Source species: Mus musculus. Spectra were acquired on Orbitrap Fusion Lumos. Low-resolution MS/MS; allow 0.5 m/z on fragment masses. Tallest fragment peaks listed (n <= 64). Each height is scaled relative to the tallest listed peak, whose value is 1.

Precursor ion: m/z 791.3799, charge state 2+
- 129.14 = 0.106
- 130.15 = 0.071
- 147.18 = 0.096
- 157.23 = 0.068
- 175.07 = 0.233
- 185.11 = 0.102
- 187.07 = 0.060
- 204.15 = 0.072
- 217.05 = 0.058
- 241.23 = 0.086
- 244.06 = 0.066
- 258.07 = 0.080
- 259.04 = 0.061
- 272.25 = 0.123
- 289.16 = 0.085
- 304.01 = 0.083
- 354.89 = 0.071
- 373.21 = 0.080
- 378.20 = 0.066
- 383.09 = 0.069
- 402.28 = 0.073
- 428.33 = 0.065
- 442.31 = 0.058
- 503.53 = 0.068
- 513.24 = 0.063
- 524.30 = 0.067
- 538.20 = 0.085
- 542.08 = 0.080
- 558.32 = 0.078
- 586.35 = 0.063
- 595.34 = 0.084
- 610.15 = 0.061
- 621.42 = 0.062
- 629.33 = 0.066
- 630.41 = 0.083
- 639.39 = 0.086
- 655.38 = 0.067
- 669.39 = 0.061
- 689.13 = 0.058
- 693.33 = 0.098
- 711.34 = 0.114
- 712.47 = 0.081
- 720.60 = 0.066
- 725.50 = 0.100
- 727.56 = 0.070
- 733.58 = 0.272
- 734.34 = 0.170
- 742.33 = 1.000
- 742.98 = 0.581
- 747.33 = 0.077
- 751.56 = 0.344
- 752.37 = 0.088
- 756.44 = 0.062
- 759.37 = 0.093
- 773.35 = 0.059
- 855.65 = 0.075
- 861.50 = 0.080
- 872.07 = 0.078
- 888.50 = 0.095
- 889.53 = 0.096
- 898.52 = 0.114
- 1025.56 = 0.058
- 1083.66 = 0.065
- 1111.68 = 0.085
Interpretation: RFS(+79.97)NVGLVHTSER
Conf.: 0.99
Mods: phosphorylation on S3
Theoretical neutral mass: 1580.7461 Da
Intensity explained: 31%
Backbone bonds with an ion: 4 of 12
Neutral mass: 1580.745 Da
Stretches of unproven order: R1-S3, N4-V5, G6-V8, H9-E12
Matched peaks: 742.33 = parent-H3PO4^2 | 175.07 = y1 | 898.52 = y8 | 711.34 = y6-NH3 | 129.14 = a1 | 1111.68 = y10 | 304.01 = y2 or b2 | 373.21 = b3-H3PO4 or y3-H2O | 855.65 = b8-H3PO4 | 157.23 = y1-H2O | 655.38 = b12-H3PO4^2 | 629.33 = y5 | 586.35 = b5-H3PO4 | 756.44 = b7-H3PO4